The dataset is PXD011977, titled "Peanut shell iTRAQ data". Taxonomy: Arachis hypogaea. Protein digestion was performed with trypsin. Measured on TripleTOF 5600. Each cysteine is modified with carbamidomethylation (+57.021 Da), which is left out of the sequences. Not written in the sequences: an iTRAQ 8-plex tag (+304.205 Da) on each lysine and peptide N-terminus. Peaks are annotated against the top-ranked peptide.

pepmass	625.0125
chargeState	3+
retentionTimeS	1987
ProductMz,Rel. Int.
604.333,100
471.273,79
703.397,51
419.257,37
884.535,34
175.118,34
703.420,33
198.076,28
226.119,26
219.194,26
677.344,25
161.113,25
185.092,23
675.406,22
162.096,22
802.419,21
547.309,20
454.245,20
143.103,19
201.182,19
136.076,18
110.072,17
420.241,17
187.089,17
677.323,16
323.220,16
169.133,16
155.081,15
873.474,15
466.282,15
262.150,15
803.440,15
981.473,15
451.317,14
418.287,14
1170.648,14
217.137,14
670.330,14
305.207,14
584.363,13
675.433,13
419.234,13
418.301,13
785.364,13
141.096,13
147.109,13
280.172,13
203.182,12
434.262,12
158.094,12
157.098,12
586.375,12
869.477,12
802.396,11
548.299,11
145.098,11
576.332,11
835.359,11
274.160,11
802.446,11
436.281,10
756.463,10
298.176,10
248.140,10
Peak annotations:
158.09	y(1)-NH3
175.12	y(1)
226.12	internal-PGA
298.18	internal-PSL
419.26	b(1)
454.25	y(5)-NH3
471.27	y(5)
547.31	b(2)
576.33	a(3)
584.36	y(6)
604.33	b(3)
675.41	a(4)
703.40	b(4)
802.42	y(8)
869.48	b(6)-H2O
873.47	y(9)
1170.65	y(12)
Matches: {"NQGVPSLASMLPGAAR": 0.99}
Calculated monoisotopic mass: 1872.0194 Da; Precursor error: -2.0 ppm; Share of listed intensity explained: 40%; Measured neutral mass: 1872.016 Da